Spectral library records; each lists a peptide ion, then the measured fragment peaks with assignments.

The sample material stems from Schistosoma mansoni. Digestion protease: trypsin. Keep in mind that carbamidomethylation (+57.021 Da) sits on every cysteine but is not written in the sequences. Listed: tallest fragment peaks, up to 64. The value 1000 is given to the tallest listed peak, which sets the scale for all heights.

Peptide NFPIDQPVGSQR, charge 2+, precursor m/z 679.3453
101.071: 108 = immonium Q, 102.055: 85, 110.071: 246, 112.087: 48 = immonium R-NH3, 119.081: 70,
120.081: 661 = immonium F, 129.102: 292, 130.086: 119, 136.076: 433, 143.118: 58,
147.113: 152, 149.023: 56, 173.128: 99, 175.086: 152, 175.119: 287 = y1,
183.149: 695 = int. PI-CO, 199.180: 46, 201.123: 92, 204.134: 57, 211.143: 211 = int. PI,
216.097: 55 = int. SQ, 217.097: 201, 230.113: 128, 233.164: 37, 234.123: 676 = a2,
244.092: 71 = int. DQ, 257.124: 57, 258.144: 40, 259.122: 161, 261.157: 33,
262.117: 66 = b2, 286.150: 30 = y2-NH3, 288.203: 103, 311.145: 58, 315.175: 55,
326.171: 296 = int. PID, 329.182: 40, 343.197: 109, 359.169: 108 = b3, 390.209: 38 = y3,
447.231: 169 = y4, 451.227: 80, 454.227: 139 = int. PIDQ, 477.239: 40, 483.224: 46,
546.297: 87 = y5, 593.236: 30, 626.328: 121 = y6-NH3, 643.352: 1000 = y6, 661.361: 31,
694.360: 30, 753.399: 78 = y7-H2O, 754.385: 266 = y7-NH3, 771.410: 645 = y7, 789.408: 35,
818.449: 32, 868.420: 30 = y8-H2O, 869.415: 79 = y8-NH3, 886.435: 750 = y8, 902.500: 33,
999.521: 258 = y9, 1013.481: 30, 1079.536: 53, 1096.574: 912 = y10
Conf.: confident

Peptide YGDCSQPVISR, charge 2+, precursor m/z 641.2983
99.767: 57, 101.071: 73 = immonium Q, 110.072: 713, 112.625: 81, 129.102: 260,
133.043: 106 = immonium C(cam), 136.076: 538 = immonium Y, 143.118: 308, 175.119: 314 = y1, 183.691: 53,
185.165: 243, 187.144: 159, 195.540: 55, 199.578: 399, 200.224: 62,
215.138: 64, 221.092: 80 = b2, 240.984: 83, 262.151: 118 = y2, 276.146: 158,
282.640: 64, 303.504: 100, 355.953: 75, 491.579: 69, 571.356: 1000 = y5,
610.343: 108, 617.260: 76, 635.472: 85, 699.414: 115 = y6, 708.754: 95,
776.346: 136, 786.449: 142 = y7, 810.984: 107, 946.481: 177 = y8, 956.439: 117,
975.476: 116, 986.480: 814, 1008.456: 110, 1068.451: 510, 1078.416: 104,
1081.010: 143, 1103.150: 157, 1120.819: 123, 1223.650: 128, 1224.407: 132
Conf.: confident